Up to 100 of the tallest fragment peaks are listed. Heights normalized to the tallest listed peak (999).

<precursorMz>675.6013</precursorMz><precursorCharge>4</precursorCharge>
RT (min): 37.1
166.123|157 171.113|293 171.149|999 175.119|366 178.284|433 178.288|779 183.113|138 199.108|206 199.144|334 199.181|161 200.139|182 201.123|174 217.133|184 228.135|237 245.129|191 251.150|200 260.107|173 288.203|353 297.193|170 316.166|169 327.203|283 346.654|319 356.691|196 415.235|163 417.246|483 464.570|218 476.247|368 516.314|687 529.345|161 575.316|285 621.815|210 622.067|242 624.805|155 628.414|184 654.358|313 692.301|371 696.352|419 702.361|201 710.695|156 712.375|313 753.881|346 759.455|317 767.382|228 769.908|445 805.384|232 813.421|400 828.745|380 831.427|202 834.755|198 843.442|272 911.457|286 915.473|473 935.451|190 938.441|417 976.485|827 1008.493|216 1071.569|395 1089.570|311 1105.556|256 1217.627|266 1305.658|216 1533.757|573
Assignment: VVQMLLGHSDLSTTQIYTHVATER - confident, 99%
PTMs: none; Species: Escherichia coli; Residues whose order the peaks leave open: M4-L6, G7-H8, S9-L11, S12-T14, A21-E23
What each peak is: 171.149 [a2], 976.485 [y8], 813.421 [y7], 476.247 [y4], 175.119 [y1], 753.881 [y13^2], 199.144 [b2], 712.375 [y6], 1089.570 [y9], 911.457 [y16^2], 575.316 [y5], 327.203 [b3], 1217.627 [y10], 1008.493 [y18^2], 356.691 [y6^2], 415.235 [internal MLLG]

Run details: The sample was prepared from Escherichia coli. The study develops and validates false-discovery-rate estimation for protein-protein interactions identified by crosslinking mass spectrometry in E. coli. In this dataset, complexes affinity-purified from E. coli K12 strains with endogenously SPA-tagged RpoB, NusG or YacL were crosslinked with the photoactivatable crosslinker sulfo-SDA. Crosslinked peptides were separated by size exclusion and acquired per fraction in duplicate injections to map the binding site of YacL on RNA polymerase. The sample: run type: fraction series; strain: K12; material: affinity pull-down eluate from cell lysate; genotype: SPA-tagged nusG; treatment: anti-FLAG pull-down, bait NusG; extract: sulfo-SDA crosslinked tryptic peptides, peptide size exclusion fraction; fraction: SEC fraction 07. Enzymatic digestion was performed using trypsin. The instrument used was Orbitrap Fusion Lumos.